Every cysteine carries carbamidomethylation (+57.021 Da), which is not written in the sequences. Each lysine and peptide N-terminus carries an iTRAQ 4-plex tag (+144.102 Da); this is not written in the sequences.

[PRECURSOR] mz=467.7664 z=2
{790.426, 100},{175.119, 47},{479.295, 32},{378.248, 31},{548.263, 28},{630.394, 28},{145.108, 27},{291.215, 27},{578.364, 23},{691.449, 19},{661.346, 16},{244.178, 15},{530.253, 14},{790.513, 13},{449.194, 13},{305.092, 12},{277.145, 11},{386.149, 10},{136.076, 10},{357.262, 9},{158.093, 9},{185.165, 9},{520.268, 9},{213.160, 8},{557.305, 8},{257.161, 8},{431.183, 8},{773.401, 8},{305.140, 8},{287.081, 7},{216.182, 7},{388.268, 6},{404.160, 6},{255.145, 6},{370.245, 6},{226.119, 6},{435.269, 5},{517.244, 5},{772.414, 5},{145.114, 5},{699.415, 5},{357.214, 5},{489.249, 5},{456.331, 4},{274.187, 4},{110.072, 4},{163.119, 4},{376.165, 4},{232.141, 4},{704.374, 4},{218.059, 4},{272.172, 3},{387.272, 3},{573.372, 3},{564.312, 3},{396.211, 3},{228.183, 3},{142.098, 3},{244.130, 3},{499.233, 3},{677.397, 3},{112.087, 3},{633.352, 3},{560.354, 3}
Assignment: CGSVLVR (0.99)
Molecular formula: C36[13C]3H71N12[15N]O11S
Monoisotopic mass: 933.5188 Da
Error: -0.6 ppm
Intensity explained: 37%
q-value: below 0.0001
Observed mass: 933.518 Da
Fragment matches:
112.087: imm. R-NH3
145.108: tag ion
158.093: y1-NH3+
175.119: y1+
226.119: int. GSV-H2O
244.130: int. GSV
257.161: y2-NH3+
274.187: y2+
277.145: a1+
305.140: b1+
357.214: int. GSVL
370.245: y3-NH3+
387.272: y3+
431.183: b3-H2O+
449.194: b3+
520.268: a4+
530.253: b4-H2O+
548.263: b4+
573.372: y5+
630.394: y6+
633.352: a5+
661.346: b5+

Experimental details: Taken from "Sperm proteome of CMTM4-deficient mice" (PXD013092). Sample: Mus musculus. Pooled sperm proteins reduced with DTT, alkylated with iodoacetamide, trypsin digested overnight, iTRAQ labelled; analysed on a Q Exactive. Recorded for this sample: material: sperm; itraq mix: Cmtm4 knockout and wild type. The enzyme used for digestion was trypsin. The mass spectrometer was Q Exactive.